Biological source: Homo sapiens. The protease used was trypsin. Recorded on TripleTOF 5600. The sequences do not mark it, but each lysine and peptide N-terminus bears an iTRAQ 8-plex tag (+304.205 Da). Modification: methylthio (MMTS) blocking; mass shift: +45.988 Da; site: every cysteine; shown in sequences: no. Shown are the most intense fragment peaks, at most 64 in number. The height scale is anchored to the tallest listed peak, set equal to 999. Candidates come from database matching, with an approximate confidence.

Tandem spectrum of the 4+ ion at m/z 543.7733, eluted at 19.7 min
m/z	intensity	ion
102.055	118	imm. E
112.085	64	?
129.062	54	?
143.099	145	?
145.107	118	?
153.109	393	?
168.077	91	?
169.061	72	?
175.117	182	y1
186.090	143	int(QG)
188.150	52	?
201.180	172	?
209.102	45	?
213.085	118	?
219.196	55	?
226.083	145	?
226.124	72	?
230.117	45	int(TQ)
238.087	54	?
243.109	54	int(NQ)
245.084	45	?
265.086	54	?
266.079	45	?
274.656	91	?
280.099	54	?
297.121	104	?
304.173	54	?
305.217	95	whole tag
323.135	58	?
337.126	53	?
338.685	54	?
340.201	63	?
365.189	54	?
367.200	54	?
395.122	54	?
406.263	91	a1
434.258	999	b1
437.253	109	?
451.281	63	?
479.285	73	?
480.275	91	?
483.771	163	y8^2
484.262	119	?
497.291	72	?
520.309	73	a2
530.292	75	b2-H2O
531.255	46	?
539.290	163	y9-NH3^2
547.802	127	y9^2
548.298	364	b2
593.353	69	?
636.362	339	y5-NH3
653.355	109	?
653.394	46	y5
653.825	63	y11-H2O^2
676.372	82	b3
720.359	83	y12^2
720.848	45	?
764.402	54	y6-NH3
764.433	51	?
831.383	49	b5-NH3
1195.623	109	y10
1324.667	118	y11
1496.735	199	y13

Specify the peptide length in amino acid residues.
16 residues.

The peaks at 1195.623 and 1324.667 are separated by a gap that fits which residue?
Here the gap is 129.044, a match for glutamate (E) with its residue mass of 129.043.

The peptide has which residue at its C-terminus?
R (arginine).

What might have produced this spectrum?
ENQGDETQGQQPPQRR
Assignment confidence: 99%

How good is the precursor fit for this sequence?
The error is +0.9 ppm relative to the theoretical m/z of 543.7728.

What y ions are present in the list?
y1, y5, y8, y9, y10, y11, y12 and y13.